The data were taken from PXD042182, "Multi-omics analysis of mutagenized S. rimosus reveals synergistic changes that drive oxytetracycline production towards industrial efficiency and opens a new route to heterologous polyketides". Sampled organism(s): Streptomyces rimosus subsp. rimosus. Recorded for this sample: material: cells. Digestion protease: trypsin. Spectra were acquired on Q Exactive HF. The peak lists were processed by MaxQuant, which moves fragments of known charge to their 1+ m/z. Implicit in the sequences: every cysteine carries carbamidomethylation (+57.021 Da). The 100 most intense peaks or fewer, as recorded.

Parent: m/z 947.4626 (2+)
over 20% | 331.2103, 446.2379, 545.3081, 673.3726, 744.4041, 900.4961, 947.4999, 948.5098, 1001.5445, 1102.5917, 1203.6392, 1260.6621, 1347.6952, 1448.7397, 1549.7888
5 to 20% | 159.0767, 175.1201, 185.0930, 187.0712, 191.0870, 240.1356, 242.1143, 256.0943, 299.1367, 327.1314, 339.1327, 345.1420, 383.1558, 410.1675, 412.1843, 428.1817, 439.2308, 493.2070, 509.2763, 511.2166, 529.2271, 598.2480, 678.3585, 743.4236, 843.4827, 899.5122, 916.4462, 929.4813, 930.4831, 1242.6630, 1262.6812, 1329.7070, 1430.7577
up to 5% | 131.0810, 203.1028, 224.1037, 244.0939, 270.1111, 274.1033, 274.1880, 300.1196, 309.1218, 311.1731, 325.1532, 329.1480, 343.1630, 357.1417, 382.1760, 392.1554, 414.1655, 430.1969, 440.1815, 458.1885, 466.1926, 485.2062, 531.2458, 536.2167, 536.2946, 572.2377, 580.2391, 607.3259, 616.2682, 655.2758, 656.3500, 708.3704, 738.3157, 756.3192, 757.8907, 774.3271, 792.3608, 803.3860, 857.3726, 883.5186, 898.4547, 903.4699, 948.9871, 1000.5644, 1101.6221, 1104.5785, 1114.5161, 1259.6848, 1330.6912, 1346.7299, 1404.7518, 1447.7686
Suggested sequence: ADGTTTSGTTTGVAQVN[Deamidated]GVR
Reliability: 99%
Other possibilities: n/a
Chemical formula: C75H128N24O33 | Calculated mass: 1892.9076 Da | Precursor mass error: +1.6 ppm | Explained intensity: 63% | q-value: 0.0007 | Protein's organism: Streptomyces rimosus | Precursor neutral mass: 1892.911 Da
Peak annotations: a2 159.0767, y1 175.1201, internal TT-18 185.0930, b2 187.0712, internal TT 203.1028, b3 244.0939, internal DGT-18 256.0943, internal DGT 274.1033, y2 274.1880, b4-18 327.1314, y3 331.2103, internal QVN[Deamidated] 343.1630, b4 345.1420, b5-18 428.1817, y4 446.2379, b6-18 529.2271, y5 545.3081, y6 673.3726, y7 744.4041, b9-18 774.3271, y9 900.4961, y10 1001.5445, y11 1102.5917, y12 1203.6392, y13 1260.6621, y14 1347.6952, y15 1448.7397, y16 1549.7888